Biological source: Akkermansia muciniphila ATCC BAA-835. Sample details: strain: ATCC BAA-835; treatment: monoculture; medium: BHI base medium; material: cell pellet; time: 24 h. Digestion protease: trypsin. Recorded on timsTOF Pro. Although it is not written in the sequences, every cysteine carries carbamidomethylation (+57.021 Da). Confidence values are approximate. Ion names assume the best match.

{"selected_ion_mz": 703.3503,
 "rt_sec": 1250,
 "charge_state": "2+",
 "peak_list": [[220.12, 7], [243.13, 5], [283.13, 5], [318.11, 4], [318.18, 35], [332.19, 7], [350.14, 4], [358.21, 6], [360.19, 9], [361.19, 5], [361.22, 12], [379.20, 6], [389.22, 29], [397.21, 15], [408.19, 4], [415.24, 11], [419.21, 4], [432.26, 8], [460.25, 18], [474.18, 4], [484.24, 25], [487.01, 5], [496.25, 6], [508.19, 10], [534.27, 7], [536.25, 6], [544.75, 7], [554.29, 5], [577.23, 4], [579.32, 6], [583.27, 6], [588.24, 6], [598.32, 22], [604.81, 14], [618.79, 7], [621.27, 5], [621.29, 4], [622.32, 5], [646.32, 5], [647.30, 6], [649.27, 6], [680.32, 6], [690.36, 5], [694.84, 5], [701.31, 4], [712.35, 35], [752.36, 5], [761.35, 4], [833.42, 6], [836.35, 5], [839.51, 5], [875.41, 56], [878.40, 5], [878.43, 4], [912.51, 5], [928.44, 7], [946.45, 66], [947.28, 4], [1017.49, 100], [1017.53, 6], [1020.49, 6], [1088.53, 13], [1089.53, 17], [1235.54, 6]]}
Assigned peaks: 397.21 y3 +SYK; 484.24 y4 +S; 712.35 y6 +DL; 875.41 y7 +Y; 946.45 y8 +A; 1017.49 y9 +A; 1088.53 y10 +A; 318.18 b3 +GLF; 389.22 b4 +A; 460.25 b5 +A; 379.20 y3-H2O; 579.32 y5-H2O; 928.44 y8-H2O; 536.25 y10-NH3(2+); 361.22 a4; 432.26 a5; 694.84 precursor-NH3(2+); 332.19 internal LFA; 350.14 internal AYD; 361.19 internal FAAA; 1089.53 y10 isotope
What it could be:
1. GLFAAAYDLSSYK (confidence 0.99)
Mods: none | Explained intensity: 64% | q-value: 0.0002 | Protein match: Phosphoribosylformylglycinamidine cyclo-ligase (Amuc_0457, B2UNI3) | Protein positions: 42-54 | Organism: Akkermansia muciniphila | Precursor neutral mass: 1404.686 Da | Peptide ends: one end was not made by the enzyme | Residues whose order the peaks leave open: G1-F3, D8-L9, S11-K13